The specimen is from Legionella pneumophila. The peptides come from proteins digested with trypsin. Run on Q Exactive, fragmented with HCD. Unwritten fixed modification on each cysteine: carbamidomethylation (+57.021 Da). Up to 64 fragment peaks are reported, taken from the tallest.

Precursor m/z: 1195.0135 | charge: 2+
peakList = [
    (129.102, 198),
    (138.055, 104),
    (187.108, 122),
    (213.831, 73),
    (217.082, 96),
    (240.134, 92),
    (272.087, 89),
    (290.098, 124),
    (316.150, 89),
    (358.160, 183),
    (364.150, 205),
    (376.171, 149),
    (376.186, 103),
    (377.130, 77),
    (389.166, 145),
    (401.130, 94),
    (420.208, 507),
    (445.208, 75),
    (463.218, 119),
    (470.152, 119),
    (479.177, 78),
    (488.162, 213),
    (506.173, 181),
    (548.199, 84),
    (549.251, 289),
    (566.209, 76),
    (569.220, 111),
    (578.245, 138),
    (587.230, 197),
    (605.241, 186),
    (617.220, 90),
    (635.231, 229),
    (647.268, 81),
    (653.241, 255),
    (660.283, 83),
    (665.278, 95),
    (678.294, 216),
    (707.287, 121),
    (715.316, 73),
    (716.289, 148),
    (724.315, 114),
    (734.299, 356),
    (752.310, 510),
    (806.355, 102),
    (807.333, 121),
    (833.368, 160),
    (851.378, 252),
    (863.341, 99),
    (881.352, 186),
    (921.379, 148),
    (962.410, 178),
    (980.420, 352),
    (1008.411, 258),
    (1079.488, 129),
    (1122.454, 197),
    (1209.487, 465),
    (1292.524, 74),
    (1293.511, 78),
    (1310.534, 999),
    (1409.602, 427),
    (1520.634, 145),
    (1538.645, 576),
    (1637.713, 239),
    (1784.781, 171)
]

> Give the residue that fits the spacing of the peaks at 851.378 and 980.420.
The residue matching the gap of 129.042 is glutamate (E), residue mass 129.043.

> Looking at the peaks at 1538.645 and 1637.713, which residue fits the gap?
Subtraction gives 99.068, which matches the residue mass of valine (V) (99.068).

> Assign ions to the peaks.
420.208: y4
549.251: y5 +E
678.294: y6 +E
807.333: y7 +E
921.379: y8 +N
1008.411: y9 +S
1122.454: y10 +N
1209.487: y11 +S
1310.534: y12 +T
1409.602: y13 +V
1538.645: y14 +E
1637.713: y15 +V
1784.781: y16 +F
187.108: b2 +VS
389.166: b4 +SD
605.241: b6 +SE
752.310: b7 +F
851.378: b8 +V
980.420: b9 +E
1079.488: b10 +V
660.283: y6-H2O
1292.524: y12-H2O
1293.511: y12-NH3
1520.634: y14-H2O
587.230: b6-H2O
734.299: b7-H2O
833.368: b8-H2O
962.410: b9-H2O
724.315: a7
217.082: SE internal
272.087: SSD-H2O internal
290.098: SSD internal
364.150: SEF internal
376.186: EFV internal
377.130: SSDS internal
463.218: SEFV internal
479.177: DSEF internal

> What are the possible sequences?
1. VSSDSEFVEVTSNSNEEEKSGE, confident

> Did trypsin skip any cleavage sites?
The missed-cleavage count is 1, with no cut after K19.

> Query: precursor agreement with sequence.
With a calculated m/z of 1195.0117, the error comes to +1.5 ppm.